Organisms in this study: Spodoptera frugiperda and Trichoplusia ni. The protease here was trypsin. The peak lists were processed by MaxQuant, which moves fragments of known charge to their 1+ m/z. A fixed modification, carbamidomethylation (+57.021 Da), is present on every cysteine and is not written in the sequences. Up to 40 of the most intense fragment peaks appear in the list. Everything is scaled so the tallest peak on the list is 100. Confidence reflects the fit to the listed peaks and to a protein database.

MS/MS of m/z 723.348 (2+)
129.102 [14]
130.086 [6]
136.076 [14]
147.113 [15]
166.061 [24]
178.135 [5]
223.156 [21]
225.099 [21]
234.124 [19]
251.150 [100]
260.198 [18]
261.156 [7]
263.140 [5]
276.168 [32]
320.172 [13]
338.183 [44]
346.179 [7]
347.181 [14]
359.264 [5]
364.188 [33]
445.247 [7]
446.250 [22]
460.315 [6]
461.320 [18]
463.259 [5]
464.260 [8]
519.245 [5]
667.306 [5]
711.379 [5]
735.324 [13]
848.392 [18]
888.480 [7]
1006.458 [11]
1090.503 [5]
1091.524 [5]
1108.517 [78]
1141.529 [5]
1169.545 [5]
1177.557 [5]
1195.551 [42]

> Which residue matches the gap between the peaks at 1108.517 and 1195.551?
Between the peaks lies a gap of 87.034, matching serine (S), for which the residue mass is 87.032.

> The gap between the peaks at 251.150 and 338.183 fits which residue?
It works out to 87.033, which fits serine (S) (residue mass 87.032).

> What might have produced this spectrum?
1) LHSPYLTDEENK (0.99)

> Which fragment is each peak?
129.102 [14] [y_1-H2O]
130.086 [6] [y_1-NH3]
136.076 [14] [immonium Y]
147.113 [15] [y_1]
166.061 [24] [?]
178.135 [5] [?]
223.156 [21] [a_2]
225.099 [21] [HS internal]
234.124 [19] [?]
251.150 [100] [b_2]
260.198 [18] [?]
261.156 [7] [y_2]
263.140 [5] [?]
276.168 [32] [?]
320.172 [13] [b_3-H2O]
338.183 [44] [b_3]
346.179 [7] [?]
347.181 [14] [?]
359.264 [5] [?]
364.188 [33] [?]
445.247 [7] [?]
446.250 [22] [?]
460.315 [6] [?]
461.320 [18] [?]
463.259 [5] [?]
464.260 [8] [?]
519.245 [5] [y_4]
667.306 [5] [?]
711.379 [5] [b_6]
735.324 [13] [y_6]
848.392 [18] [?]
888.480 [7] [?]
1006.458 [11] [?]
1090.503 [5] [y_9-H2O]
1091.524 [5] [?]
1108.517 [78] [y_9]
1141.529 [5] [?]
1169.545 [5] [?]
1177.557 [5] [?]
1195.551 [42] [y_10]

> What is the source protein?
6-pyruvoyl tetrahydrobiopterin synthase (LOC113501683, A0A7E5WE04, Trichoplusia ni), residues 21 to 32.

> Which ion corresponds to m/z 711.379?
m/z 711.379 is identified as b_6, representing the first 6 residues (LHSPYL), charge 1+.

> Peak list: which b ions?
b2, b3 and b6.

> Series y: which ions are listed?
y1, y2, y4, y6, y9 and y10.